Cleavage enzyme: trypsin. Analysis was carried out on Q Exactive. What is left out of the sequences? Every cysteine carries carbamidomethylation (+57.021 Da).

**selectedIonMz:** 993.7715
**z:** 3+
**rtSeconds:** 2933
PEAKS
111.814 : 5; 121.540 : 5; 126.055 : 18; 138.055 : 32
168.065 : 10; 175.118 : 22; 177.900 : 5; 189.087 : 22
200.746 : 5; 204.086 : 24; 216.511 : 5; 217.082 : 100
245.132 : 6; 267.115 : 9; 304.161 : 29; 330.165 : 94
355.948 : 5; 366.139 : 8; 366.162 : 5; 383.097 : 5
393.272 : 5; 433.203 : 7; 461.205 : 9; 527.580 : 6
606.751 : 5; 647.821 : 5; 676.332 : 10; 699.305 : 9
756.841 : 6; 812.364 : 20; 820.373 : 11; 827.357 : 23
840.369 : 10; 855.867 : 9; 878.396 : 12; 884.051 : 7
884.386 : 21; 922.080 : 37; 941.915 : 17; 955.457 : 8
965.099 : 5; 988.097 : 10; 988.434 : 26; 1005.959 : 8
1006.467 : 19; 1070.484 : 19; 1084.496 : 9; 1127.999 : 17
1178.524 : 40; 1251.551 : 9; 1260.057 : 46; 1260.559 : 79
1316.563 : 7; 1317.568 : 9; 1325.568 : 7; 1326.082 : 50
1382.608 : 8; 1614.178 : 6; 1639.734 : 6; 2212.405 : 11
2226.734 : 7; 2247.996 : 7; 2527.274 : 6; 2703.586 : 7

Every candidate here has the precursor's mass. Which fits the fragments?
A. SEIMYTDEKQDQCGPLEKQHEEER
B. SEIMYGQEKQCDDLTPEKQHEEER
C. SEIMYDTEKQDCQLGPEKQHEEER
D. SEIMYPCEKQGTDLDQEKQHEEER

Answer: A
Compare the matched b and y ions: 21 for A, 13 for B, 19 for C and 14 for D.

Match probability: 99%
Annotated peaks: b2 217.082, b3 330.165, y20^2 M+1 1260.559, y20^2 1260.057, y19^2 1178.524, y2 304.161, prec-17^3 M+1 988.434, y6 827.357, y1 175.118, a2 189.087, y21^3 M+1 884.386, y17^2 1070.484, y16^2 M+1 1006.467, y15^2 941.915, y18^2 1127.999, y13^2 820.373, prec-17^3 988.097, y11^2 676.332, y5 699.305, b4 461.205, y8 1084.496, y20-17^2 1251.551, y16^2 1005.959, y7 955.457, y3 433.203, y21^2 1325.568, y21^3 884.051, y21-18^2 1316.563, y13 1639.734, int. IM 245.132, y10^2 647.821